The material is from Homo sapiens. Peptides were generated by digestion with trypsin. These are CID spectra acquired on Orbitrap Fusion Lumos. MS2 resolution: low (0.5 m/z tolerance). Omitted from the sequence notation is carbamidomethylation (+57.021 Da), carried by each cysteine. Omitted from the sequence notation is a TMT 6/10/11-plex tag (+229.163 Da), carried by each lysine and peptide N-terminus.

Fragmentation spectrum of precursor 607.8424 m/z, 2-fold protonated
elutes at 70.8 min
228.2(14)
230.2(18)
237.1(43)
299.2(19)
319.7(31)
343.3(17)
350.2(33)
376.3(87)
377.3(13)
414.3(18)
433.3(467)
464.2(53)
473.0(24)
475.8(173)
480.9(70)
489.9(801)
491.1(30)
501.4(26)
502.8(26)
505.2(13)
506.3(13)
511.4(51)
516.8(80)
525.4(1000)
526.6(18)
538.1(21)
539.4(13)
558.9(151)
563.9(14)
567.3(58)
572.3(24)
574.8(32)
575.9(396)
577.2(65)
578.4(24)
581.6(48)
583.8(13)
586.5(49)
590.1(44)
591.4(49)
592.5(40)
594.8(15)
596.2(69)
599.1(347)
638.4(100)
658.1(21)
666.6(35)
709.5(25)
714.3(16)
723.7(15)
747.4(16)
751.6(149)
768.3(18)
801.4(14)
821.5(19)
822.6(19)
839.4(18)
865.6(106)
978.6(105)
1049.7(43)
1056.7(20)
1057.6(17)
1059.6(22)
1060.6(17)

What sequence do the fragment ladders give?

Precursor at m/z 607.8424 and 2+, hence neutral mass 1213.670 Da.

For the y series, read from the C-terminus and start from water plus a proton (19.018):
y2 237.1: +218.1 = a gap (could be A + F, or A + M(+15.99), or M + S, in either order)
y3 350.2: +113.1 = L/I
y4 464.2: +114.0 = N
y5 577.2: +113.0 = L/I
Last y ion to MH+: 637.5 = a gap (residues unknown)

b ladder, read from the N-terminal end, beginning with a proton (1.007):
b 501.4: +500.4 = a gap (could be D + R, after taking off the terminal +229.16, in either order)
b 638.4: +137.0 = H
b 751.6: +113.2 = L/I
b 865.6: +114.0 = N
b 978.6: +113.0 = L/I
b 1049.7: +71.1 = A
MH+ minus water minus the last b ion: 147.0 = maybe F, or M(+15.99)

The steps fix [gap 500.4]HLNLA[gap 147.0], where a mass stands for residues that they leave open. Leu and Ile weigh the same, so both are written L.

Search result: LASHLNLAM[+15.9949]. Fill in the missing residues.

[+229.1629]-LAS weighs 500.316, for the gap of 500.4.
M[+15.9949] weighs 147.035, for the gap of 147.0.
Peptide mass: 1213.669 Da (calculated).

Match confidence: 99%
What each peak is: 237.1 [y2], 350.2 [y3], 464.2 [y4], 577.2 [y5], 501.4 [b3], 638.4 [b4], 751.6 [b5], 376.3 [b5^2], 865.6 [b6], 433.3 [b6^2], 978.6 [b7], 489.9 [b7^2], 1049.7 [b8], 525.4 [b8^2], 599.1 [prec-H2O^2], 578.4 [y5 M+1]